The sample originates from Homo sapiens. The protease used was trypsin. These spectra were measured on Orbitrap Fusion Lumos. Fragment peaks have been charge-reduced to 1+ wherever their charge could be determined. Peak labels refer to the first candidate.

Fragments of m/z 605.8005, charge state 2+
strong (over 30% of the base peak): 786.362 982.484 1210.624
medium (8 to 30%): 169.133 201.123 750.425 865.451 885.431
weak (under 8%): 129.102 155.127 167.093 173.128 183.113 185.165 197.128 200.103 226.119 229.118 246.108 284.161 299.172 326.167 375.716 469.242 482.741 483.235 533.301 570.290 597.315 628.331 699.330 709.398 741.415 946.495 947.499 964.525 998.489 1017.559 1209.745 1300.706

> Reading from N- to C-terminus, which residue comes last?
Arginine, written R.

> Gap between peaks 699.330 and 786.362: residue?
A residue mass of 87.032, that of serine (S), matches the observed gap of 87.032.

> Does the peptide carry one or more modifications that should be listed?
Yes, it carries a heavy SILAC label on R10.

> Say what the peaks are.
- 570.29: y4
- 699.33: y5 +E
- 786.36: y6 +S
- 885.43: y7 +V
- 982.48: y8 +P
- 229.12: b2 +DL
- 326.17: b3 +P
- 482.74: y8-H2O(2+)
- 483.24: y8-NH3(2+)
- 201.12: a2
- 169.13: PV-CO internal
- 197.13: PV internal
- 284.16: PVS internal

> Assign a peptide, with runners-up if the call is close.
1. DLPVSEQQER[Label:13C(6)15N(4)] | 99%

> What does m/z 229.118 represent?
Identity of m/z 229.118: b2 - the first 2 residues (DL), charge 1+.